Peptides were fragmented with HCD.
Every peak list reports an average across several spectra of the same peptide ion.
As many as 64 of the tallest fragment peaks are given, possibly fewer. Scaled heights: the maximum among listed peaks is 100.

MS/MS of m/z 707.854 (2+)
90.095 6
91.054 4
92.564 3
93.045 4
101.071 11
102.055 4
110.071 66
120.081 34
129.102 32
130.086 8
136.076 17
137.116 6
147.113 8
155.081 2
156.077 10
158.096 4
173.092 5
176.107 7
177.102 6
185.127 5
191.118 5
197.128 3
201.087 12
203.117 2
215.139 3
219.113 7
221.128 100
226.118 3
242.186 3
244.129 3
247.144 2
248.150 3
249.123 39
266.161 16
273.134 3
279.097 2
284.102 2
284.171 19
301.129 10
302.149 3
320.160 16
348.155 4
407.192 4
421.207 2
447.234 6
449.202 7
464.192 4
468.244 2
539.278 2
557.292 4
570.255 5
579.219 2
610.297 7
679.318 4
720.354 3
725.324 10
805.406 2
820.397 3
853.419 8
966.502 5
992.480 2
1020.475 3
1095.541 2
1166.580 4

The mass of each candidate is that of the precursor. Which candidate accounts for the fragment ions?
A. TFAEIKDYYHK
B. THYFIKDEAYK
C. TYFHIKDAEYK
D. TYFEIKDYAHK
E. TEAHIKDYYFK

Choose A, TFAEIKDYYHK.

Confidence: 99%
Interpreted peaks: imm E (102.055), imm H (110.071), imm F (120.081), y1-H2O (129.102), y1-NH3 (130.086), imm Y (136.076), y1 (147.113), internal-AE-CO (173.092), internal-FA-CO (191.118), internal-AE (201.087), internal-FA (219.113), a2 (221.128), internal-IK (242.186), internal-KD (244.129), b2 (249.123), y2-H2O (266.161), internal-YH-CO (273.134), internal-DY (279.097), y2 (284.171), internal-YH (301.129), b3-H2O (302.149), b3 (320.160), internal-FAE (348.155), internal-KDY (407.192), a4 (421.207), y3 (447.234), b4 (449.202), internal-YYH (464.192), internal-KDYY (570.255), internal-DYYH (579.219), y4 (610.297), y5 (725.324), b7 (805.406), y6 (853.419), y7 (966.502), y8 (1095.541), y9 (1166.580)